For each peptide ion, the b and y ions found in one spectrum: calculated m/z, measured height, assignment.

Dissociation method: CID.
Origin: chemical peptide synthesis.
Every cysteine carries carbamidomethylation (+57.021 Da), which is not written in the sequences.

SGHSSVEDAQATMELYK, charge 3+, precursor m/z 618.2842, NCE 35
mz[278.130]=0.001 [b6++]
mz[282.120]=0.008 [b3]
mz[310.176]=0.109 [y2]
mz[342.651]=0.019 [b7++]
mz[369.152]=0.019 [b4]
mz[392.699]=0.039 [y6++]
mz[400.164]=0.108 [b8++]
mz[423.260]=0.097 [y3]
mz[428.218]=0.057 [y7++]
mz[435.683]=0.646 [b9++]
mz[456.184]=0.009 [b5]
mz[492.247]=0.226 [y8++]
mz[499.712]=1.000 [b10++]
mz[527.766]=0.057 [y9++]
mz[535.231]=0.985 [b11++]
mz[552.303]=0.179 [y4]
mz[555.252]=0.076 [b6]
mz[585.755]=0.336 [b12++]
mz[649.800]=0.018 [y11++]
mz[651.275]=0.088 [b13++]
mz[683.343]=0.299 [y5]
mz[684.295]=0.245 [b7]
mz[699.334]=0.008 [y12++]
mz[715.796]=0.258 [b14++]
mz[742.851]=0.005 [y13++]
mz[772.338]=0.251 [b15++]
mz[784.391]=0.913 [y6]
mz[786.367]=0.025 [y14++]
mz[799.322]=0.188 [b8]
mz[853.870]=0.447 [b16++]
mz[855.428]=0.856 [y7]
mz[870.359]=0.250 [b9]
mz[983.487]=0.205 [y8]
mz[998.417]=0.066 [b10]
mz[1054.524]=0.007 [y9]
mz[1069.454]=0.016 [b11]
mz[1169.551]=0.007 [y10]
mz[1170.502]=0.006 [b12]
mz[1430.585]=0.003 [b14]

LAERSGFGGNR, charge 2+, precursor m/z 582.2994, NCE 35
mz[175.119]=0.080 [y1]
mz[185.128]=0.042 [b2]
mz[279.156]=0.016 [b5++]
mz[289.162]=0.017 [y2]
mz[304.151]=0.026 [y6++]
mz[307.666]=0.020 [b6++]
mz[314.171]=0.024 [b3]
mz[346.183]=0.070 [y3]
mz[347.667]=0.035 [y7++]
mz[381.201]=0.026 [b7++]
mz[403.205]=0.128 [y4]
mz[409.711]=0.040 [b8++]
mz[425.718]=0.711 [y8++]
mz[470.272]=0.154 [b4]
mz[490.239]=0.135 [y9++]
mz[495.244]=0.071 [b10++]
mz[525.757]=0.135 [y10++]
mz[550.273]=1.000 [y5]
mz[557.304]=0.086 [b5]
mz[607.295]=0.127 [y6]
mz[614.326]=0.038 [b6]
mz[694.327]=0.426 [y7]
mz[761.394]=0.113 [b7]
mz[818.416]=0.109 [b8]
mz[850.428]=0.053 [y8]
mz[875.437]=0.085 [b9]
mz[979.470]=0.014 [y9]
mz[989.480]=0.215 [b10]
mz[1050.508]=0.005 [y10]

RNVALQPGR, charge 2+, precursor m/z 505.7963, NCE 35
mz[175.119]=0.152 [y1]
mz[221.132]=0.006 [b4++]
mz[229.130]=0.006 [y4++]
mz[232.140]=0.012 [y2]
mz[271.151]=0.050 [b2]
mz[277.674]=0.037 [b5++]
mz[321.190]=0.002 [y6++]
mz[329.193]=0.234 [y3]
mz[370.220]=0.055 [b3]
mz[390.230]=0.045 [b7++]
mz[418.741]=0.031 [b8++]
mz[427.746]=0.045 [y8++]
mz[441.257]=0.130 [b4]
mz[457.252]=0.126 [y4]
mz[554.341]=0.224 [b5]
mz[570.336]=0.097 [y5]
mz[641.373]=0.210 [y6]
mz[682.399]=1.000 [b6]
mz[740.441]=0.273 [y7]
mz[779.452]=0.010 [b7]
mz[836.474]=0.289 [b8]
mz[854.484]=0.585 [y8]

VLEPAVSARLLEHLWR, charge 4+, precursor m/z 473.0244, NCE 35
mz[175.119]=0.001 [y1]
mz[213.160]=0.151 [b2]
mz[237.645]=0.001 [y3++]
mz[247.466]=0.001 [y5+++]
mz[285.161]=0.001 [y6+++]
mz[306.174]=0.005 [y4++]
mz[322.855]=0.001 [y7+++]
mz[342.202]=0.051 [b3]
mz[361.198]=0.006 [y2]
mz[370.696]=0.001 [y5++]
mz[398.568]=0.002 [y9+++]
mz[427.238]=0.001 [y6++]
mz[427.579]=0.021 [y10+++]
mz[439.255]=0.002 [b4]
mz[460.602]=0.002 [y11+++]
mz[462.269]=0.004 [b9++]
mz[484.281]=0.018 [y12+++]
mz[510.292]=0.004 [b5]
mz[510.300]=0.004 [b14+++]
mz[516.632]=1.000 [y13+++]
mz[518.811]=0.007 [b10++]
mz[559.646]=0.970 [y14+++]
mz[561.830]=0.006 [y8++]
mz[572.326]=0.001 [b15+++]
mz[575.353]=0.001 [b11++]
mz[611.341]=0.004 [y4]
mz[640.865]=0.028 [y10++]
mz[690.399]=0.017 [y11++]
mz[696.393]=0.001 [b7]
mz[708.404]=0.001 [b13++]
mz[725.917]=0.012 [y12++]
mz[740.384]=0.003 [y5]
mz[774.444]=0.041 [y13++]
mz[853.468]=0.001 [y6]
mz[923.531]=0.001 [b9]
mz[966.552]=0.001 [y7]

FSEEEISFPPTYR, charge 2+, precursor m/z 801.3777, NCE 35
mz[235.108]=0.002 [b2]
mz[338.182]=0.010 [y2]
mz[364.150]=0.005 [b3]
mz[434.222]=0.022 [y7++]
mz[439.230]=0.010 [y3]
mz[493.193]=0.023 [b4]
mz[536.283]=0.030 [y4]
mz[555.285]=0.006 [y9++]
mz[622.235]=0.050 [b5]
mz[633.336]=1.000 [y5]
mz[684.328]=0.043 [y11++]
mz[727.844]=0.016 [y12++]
mz[735.320]=0.129 [b6]
mz[780.404]=0.190 [y6]
mz[822.352]=0.059 [b7]
mz[867.436]=0.301 [y7]
mz[969.420]=0.355 [b8]
mz[980.520]=0.089 [y8]
mz[1066.473]=0.016 [b9]
mz[1109.563]=0.038 [y9]
mz[1163.526]=0.002 [b10]
mz[1238.605]=0.014 [y10]
mz[1264.573]=0.011 [b11]
mz[1367.648]=0.006 [y11]
mz[1427.637]=0.024 [b12]
mz[1454.680]=0.002 [y12]